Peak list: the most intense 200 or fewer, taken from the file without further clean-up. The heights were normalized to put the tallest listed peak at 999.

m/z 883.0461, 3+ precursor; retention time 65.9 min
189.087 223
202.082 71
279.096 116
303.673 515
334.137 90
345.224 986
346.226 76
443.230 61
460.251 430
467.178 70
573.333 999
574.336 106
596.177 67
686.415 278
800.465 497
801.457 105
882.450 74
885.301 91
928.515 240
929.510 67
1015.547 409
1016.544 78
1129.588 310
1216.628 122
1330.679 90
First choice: STYDSDDTSDETNSNSQNIIDGIR
ID confidence: near certain
Elemental formula: C104H163N31O50; Calculated mass: 2646.1165 Da; Explained intensity: 88%; Bonds covered: 13 of 23; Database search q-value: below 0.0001; From protein: Penicillin-binding protein PBP2A (pbp2a, A0AAX1K1Z5); Location: 700-723; Taxon: Streptococcus mutans; Measured neutral mass: 2646.116 Da; Residues the ladder does not order: S1-T2, Y3-D4, S5-T8, S9-T12, G22-R24
Annotated peaks:
189.087: b2
202.082: int NS
279.096: int YD
334.137: b3-18
345.224: y3
346.226: y3+i
443.230: y4-17
460.251: y4
467.178: b4
573.333: y5
574.336: y5+i
686.415: y6
800.465: y7
885.301: b8
928.515: y8
929.510: y8+i
1015.547: y9
1016.544: y9+i
1129.588: y10
1216.628: y11
1330.679: y12

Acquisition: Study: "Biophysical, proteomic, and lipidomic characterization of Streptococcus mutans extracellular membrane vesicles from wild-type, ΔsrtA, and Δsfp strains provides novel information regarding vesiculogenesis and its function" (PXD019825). This one is from Streptococcus mutans serotype C. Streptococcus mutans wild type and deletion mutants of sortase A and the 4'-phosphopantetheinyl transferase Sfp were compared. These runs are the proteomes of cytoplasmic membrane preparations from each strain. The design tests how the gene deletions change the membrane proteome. Conditions of this sample: material: cytoplasmic membrane; medium: Terleckyj defined medium; genotype: wild type. The peptides come from proteins digested with trypsin. The instrument used was Q Exactive HF.